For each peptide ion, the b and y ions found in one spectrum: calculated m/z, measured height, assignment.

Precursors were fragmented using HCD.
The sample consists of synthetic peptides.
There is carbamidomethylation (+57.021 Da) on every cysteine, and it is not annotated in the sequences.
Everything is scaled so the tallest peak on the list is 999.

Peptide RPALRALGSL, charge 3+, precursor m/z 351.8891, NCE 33
132.1019	929	y1
219.1339	185	y2
254.1611	60	b2
297.6954	745	b5^2
325.1983	182	b3
333.2139	321	b6^2
389.7560	239	b7^2
418.2667	999	b8^2
438.2823	203	b4
461.7827	433	b9^2
835.5261	255	b8

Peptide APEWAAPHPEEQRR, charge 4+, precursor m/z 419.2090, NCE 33
169.0972	116	b2
175.1190	278	y1
230.1430	128	y3^2
272.1437	24	y6^3
294.6642	33	y4^2
317.8300	59	y7^3
350.1809	195	y8^3
359.1855	31	y5^2
373.8600	61	y9^3
397.5390	50	y10^3
407.7119	999	y6^2
459.2786	24	y3
459.5655	29	y11^3
476.2414	208	y7^2
484.2191	54	b4
524.7678	809	y8^2
555.2562	110	b5
560.2863	335	y9^2
588.3212	36	y4
595.8049	637	y10^2
626.2933	34	b6
688.8445	155	y11^2
753.3658	56	y12^2
814.4166	78	y6

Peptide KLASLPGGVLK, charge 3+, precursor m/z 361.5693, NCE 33
147.1128	522	y1
242.1863	195	b2
260.1969	551	y2
285.6841	663	y6^2
400.2554	486	b4
416.2867	210	y4
473.3082	999	y5
513.3395	330	b5
570.3610	679	y6

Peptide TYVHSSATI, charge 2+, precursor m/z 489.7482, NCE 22
132.1019	838	y1
233.1496	496	y2
265.1183	178	b2
304.1867	30	y3
364.1867	19	b3
373.6770	60	b7^2
424.2009	225	b8^2
501.2456	90	b4
588.2776	36	b5
615.3097	34	y6
675.3097	75	b6
714.3781	328	y7
746.3468	558	b7
847.3945	999	b8
877.4414	37	y8

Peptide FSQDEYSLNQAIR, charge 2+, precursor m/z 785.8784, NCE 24
175.1190	337	y1
235.1077	85	b2
288.2030	104	y2
359.2401	150	y3
478.1932	247	b4
487.2987	177	y4
601.3416	688	y5
607.2358	208	b5
668.8282	442	y11^2
712.3442	182	y12^2
714.4257	319	y6
770.2991	138	b6
801.4577	999	y7
964.5211	805	y8
1093.5636	453	y9
1208.5906	591	y10
1336.6492	78	y11

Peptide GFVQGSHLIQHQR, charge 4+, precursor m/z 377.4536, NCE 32
175.1190	596	y1
205.0972	378	b2
220.6219	154	y3^2
303.1775	527	y2
311.1789	166	y7^3
341.1932	162	y5^2
359.1967	226	y9^3
397.7352	119	y6^2
440.2365	867	y3
466.2647	340	y7^2
509.7807	98	y8^2
538.2914	659	y9^2
568.2950	972	y4
602.3207	74	y10^2
681.3791	999	y5
794.4631	673	y6
931.5220	67	y7